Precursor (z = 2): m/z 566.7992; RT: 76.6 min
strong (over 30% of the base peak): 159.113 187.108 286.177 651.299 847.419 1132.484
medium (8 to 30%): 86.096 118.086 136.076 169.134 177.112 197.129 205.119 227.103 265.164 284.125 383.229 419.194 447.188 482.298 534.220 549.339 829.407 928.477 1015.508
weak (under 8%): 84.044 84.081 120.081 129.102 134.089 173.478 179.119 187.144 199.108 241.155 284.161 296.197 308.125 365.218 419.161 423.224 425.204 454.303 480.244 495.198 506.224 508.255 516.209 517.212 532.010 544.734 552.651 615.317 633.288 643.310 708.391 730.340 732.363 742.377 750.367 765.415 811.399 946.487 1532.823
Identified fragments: imm. E-H2O = 84.04; y1 = 118.09; imm. Y = 136.08; a2 = 159.11; int VP-CO = 169.13; b2 = 187.11; int VP = 197.13; int PE-CO = 199.11; y2 = 205.12; int PE = 227.10; int PEG = 284.13; b3 = 286.18; int VVP = 296.20; int GYS = 308.13; b4-H2O = 365.22; b4 = 383.23; int PVPE = 423.22; y4 = 425.20; int PEGY = 447.19; a5 = 454.30; int PVPEG = 480.24; b5 = 482.30; int PEGYS = 534.22; y6-H2O = 633.29; int PVPEGY = 643.31; y6 = 651.30; b7 = 708.39; y7-H2O = 732.36; y7 = 750.37; b8 = 765.42; y8-H2O = 829.41; y8 = 847.42; b9 = 928.48; y9 = 946.49; b10 = 1015.51
Peptide: SVVPVPEGYSV (confidence 99%)
Chemical formula: C52H81N11O17 | Monoisotopic mass: 1131.5812 Da | Intensity explained: 72% | Bonds covered: 8 of 10 | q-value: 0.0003

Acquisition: The sample was obtained from Homo sapiens. The peptides were measured without protease digestion. The data come from Orbitrap Fusion.